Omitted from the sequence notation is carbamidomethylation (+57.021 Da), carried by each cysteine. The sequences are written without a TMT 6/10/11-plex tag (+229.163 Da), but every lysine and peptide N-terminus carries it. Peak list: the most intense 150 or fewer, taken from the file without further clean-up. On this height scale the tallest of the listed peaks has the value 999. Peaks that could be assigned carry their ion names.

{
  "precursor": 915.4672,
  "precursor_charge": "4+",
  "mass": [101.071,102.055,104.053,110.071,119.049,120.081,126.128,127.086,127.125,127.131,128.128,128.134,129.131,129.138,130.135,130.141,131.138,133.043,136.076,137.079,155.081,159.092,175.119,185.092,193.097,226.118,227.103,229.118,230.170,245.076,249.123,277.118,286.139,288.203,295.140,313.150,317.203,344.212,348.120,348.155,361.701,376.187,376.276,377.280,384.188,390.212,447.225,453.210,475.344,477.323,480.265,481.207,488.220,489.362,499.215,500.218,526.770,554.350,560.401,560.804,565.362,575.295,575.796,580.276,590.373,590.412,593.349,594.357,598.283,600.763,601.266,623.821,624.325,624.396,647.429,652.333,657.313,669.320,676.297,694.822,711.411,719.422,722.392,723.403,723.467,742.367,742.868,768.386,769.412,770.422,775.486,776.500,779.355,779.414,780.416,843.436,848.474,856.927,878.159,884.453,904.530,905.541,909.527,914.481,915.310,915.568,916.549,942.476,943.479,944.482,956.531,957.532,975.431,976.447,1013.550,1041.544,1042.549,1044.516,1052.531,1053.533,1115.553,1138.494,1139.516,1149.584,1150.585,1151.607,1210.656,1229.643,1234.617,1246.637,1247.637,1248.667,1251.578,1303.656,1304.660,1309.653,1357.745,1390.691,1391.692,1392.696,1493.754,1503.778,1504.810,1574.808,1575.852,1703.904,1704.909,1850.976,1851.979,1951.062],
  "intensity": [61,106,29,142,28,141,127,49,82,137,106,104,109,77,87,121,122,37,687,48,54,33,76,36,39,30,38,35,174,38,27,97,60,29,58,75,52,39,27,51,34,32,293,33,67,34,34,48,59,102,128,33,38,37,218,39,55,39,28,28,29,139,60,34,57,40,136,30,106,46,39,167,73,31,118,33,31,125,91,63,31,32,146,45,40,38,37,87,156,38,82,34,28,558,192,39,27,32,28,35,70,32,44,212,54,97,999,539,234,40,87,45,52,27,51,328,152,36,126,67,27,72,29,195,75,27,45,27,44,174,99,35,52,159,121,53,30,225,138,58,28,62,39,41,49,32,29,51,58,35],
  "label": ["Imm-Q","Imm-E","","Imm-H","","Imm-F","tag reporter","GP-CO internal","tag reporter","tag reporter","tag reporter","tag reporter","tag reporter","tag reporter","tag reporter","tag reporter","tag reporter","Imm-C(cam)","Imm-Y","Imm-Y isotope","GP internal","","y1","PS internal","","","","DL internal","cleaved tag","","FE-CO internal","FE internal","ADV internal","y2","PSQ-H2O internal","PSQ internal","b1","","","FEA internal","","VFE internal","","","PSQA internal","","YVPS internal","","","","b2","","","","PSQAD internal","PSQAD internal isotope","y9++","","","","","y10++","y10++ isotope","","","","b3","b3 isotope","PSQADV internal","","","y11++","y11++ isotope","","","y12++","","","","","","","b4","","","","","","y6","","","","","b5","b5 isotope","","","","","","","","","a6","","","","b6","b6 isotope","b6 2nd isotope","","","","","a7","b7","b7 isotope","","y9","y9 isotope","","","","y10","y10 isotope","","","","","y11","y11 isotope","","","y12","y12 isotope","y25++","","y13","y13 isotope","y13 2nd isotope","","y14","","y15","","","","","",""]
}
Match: SYIEGYVPSQADVAVFEAISGPPPADLCHALR (very high)
Modifications: only the fixed ones | Chemical formula: C162[13C]4H253N40[15N]O50S | Monoisotopic mass: 3657.8340 Da | Precursor mass error: +1.5 ppm | Share of listed intensity explained: 65% | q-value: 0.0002 | Source protein: Elongation factor 1-beta (Eef1b2, A6IPG1) | Residues: 23-54 | Taxon: Rattus norvegicus | Precursor neutral mass: 3657.840 Da

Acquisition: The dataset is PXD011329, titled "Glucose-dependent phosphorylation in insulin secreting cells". Sample source (organism): Rattus norvegicus. The sample: strain: INS-1E; material: cell lysate; medium: Krebs-Ringer bicarbonate HEPES buffer; extract: TiO2 phosphopeptide-enriched; multiplexed conditions: high glucose 16.7 mM and low glucose 2.5 mM at 5, 30 and 60 min. Proteolytic enzyme: trypsin. Instrument of acquisition: LTQ Orbitrap Elite.